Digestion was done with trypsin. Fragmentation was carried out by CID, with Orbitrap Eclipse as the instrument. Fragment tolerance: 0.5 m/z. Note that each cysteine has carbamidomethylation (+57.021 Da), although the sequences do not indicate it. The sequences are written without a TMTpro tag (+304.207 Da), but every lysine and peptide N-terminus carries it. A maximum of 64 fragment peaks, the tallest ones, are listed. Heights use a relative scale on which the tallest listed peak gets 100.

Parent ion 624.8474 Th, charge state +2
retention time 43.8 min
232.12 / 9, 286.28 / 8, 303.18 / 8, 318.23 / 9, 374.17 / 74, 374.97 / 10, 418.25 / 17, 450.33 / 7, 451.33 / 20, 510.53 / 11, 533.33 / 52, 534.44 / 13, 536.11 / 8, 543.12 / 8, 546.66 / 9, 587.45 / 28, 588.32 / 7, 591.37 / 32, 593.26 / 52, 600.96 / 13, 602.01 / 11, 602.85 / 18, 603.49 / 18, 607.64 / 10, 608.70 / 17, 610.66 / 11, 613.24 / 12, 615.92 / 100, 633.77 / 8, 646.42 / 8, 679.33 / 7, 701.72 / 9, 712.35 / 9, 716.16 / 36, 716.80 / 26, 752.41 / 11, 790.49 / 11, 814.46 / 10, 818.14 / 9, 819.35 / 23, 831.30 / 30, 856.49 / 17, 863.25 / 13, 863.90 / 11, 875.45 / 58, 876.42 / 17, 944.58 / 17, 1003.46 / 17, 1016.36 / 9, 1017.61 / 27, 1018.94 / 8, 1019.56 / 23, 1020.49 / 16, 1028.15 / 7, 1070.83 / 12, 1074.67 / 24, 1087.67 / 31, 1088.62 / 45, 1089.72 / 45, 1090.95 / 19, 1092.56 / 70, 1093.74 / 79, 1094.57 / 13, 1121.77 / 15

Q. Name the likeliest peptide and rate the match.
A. LDLGGDAAGR
Est. probability: 0.99
Other candidates: n/a

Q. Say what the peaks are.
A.
* 232.12 = y2
* 303.18 = y3
* 374.17 = y4
* 374.97 = y4 iso1
* 418.25 = b1
* 533.33 = b2
* 534.44 = b2 iso1
* 603.49 = y7
* 615.92 = p-H2O++
* 646.42 = b3
* 716.16 = y8
* 831.30 = y9
* 875.45 = b6
* 876.42 = b6 iso1
* 1017.61 = b8
* 1074.67 = b9

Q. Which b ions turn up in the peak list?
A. b1, b2, b3, b6, b8 and b9.

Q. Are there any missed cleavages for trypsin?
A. Zero.